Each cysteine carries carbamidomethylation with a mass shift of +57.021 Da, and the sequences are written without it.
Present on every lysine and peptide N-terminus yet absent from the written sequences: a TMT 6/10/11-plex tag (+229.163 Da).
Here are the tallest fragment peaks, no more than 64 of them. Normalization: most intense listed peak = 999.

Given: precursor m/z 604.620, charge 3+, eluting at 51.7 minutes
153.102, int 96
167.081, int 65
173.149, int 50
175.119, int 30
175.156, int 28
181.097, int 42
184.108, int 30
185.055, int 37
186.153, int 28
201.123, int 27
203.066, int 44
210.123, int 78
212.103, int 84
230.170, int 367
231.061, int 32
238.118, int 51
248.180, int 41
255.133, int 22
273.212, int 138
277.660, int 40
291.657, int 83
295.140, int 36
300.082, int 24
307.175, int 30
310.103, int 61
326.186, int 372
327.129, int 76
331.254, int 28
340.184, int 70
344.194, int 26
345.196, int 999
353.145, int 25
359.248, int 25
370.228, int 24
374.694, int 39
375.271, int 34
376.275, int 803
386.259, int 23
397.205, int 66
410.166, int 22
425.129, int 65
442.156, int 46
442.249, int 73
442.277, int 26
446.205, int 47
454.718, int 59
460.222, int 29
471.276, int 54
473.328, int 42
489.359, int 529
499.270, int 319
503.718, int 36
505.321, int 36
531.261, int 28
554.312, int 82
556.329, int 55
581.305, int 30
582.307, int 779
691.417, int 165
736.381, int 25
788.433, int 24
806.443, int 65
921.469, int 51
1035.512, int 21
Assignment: DPGT(ph)PNDDSDIK
Posterior probability: 99%
Chemical formula: C67[13C]8H121N16[15N]2O31P
Intensity explained: 67%
Bonds covered: 9 of 11
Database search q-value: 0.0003
From protein: B-cell CLL/lymphoma 9 protein (BCL9, O00512)
Location: 112-123
Protein's organism: Homo sapiens
Labelled peaks:
376.275 y1
489.359 y2
691.417 y4
806.443 y5
921.469 y6
1035.512 y7
345.196 b1
442.249 b2
499.270 b3
359.248 y1-17
788.433 y5-18
582.307 b4-98
471.276 a3
184.108 PN-28 internal
185.055 DS-18 internal
203.066 DS internal
212.103 PN internal
231.061 DD internal
327.129 PND internal
442.156 PNDD internal
230.170 tag ion

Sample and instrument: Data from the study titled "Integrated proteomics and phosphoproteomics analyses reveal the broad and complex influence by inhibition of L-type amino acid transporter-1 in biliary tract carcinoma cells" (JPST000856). The material is from Homo sapiens. Experimental condition: strain: KKU-055; material: biliary tract cancer cells; extract: IMAC phosphopeptide enrichment. Digestion of the proteins employed trypsin. Data acquired on Q Exactive.